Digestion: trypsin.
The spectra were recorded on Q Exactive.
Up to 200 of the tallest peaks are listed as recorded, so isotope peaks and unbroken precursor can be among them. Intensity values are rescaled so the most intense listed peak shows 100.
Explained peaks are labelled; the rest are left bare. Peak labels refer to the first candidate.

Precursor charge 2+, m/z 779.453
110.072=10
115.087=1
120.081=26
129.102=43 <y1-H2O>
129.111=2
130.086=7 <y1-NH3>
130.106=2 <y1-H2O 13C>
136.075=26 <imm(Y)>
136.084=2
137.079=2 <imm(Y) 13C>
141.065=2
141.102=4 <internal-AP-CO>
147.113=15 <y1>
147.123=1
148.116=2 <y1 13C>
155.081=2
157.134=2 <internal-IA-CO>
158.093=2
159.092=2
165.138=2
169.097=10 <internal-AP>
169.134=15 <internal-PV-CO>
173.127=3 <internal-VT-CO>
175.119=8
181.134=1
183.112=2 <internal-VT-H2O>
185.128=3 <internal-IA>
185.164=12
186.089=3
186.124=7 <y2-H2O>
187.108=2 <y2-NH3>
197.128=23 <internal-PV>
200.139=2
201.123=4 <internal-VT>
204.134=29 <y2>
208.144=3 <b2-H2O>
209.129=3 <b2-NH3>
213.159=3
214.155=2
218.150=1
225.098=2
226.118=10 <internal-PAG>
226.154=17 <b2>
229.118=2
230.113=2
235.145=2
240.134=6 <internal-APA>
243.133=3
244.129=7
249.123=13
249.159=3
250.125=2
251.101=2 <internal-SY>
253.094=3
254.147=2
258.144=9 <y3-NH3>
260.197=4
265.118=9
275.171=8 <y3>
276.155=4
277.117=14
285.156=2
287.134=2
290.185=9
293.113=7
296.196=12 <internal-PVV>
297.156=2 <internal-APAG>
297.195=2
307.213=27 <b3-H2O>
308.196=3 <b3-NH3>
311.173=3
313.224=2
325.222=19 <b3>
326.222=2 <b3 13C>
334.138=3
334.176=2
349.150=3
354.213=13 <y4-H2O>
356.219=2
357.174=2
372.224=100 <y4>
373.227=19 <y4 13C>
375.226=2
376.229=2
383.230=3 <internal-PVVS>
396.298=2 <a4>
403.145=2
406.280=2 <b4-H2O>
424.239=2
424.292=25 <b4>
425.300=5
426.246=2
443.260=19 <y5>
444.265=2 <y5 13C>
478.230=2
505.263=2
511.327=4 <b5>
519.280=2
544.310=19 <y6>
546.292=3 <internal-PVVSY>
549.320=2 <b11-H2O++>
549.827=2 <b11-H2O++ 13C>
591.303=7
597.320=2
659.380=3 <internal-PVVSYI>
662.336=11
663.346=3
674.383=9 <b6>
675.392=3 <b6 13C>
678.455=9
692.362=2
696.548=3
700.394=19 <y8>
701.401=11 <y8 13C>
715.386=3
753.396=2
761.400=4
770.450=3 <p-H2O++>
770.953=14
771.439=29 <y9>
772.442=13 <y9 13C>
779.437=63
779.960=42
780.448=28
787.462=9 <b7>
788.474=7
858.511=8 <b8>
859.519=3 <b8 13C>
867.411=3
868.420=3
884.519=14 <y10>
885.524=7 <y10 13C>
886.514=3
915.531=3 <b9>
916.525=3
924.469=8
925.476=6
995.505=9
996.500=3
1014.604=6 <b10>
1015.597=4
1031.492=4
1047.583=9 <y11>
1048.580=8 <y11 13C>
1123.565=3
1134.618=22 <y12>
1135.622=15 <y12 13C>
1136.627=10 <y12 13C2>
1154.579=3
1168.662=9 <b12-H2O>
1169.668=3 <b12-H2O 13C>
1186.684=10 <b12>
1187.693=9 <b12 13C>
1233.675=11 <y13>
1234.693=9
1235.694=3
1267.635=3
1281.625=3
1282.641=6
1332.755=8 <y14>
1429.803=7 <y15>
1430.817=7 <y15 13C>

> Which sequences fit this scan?
KPVVSYIAGVTAPAGK - near certain, 99%

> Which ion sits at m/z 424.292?
You are looking at b4 at m/z 424.292, which corresponds to the first 4 residues (KPVV), charge 1+.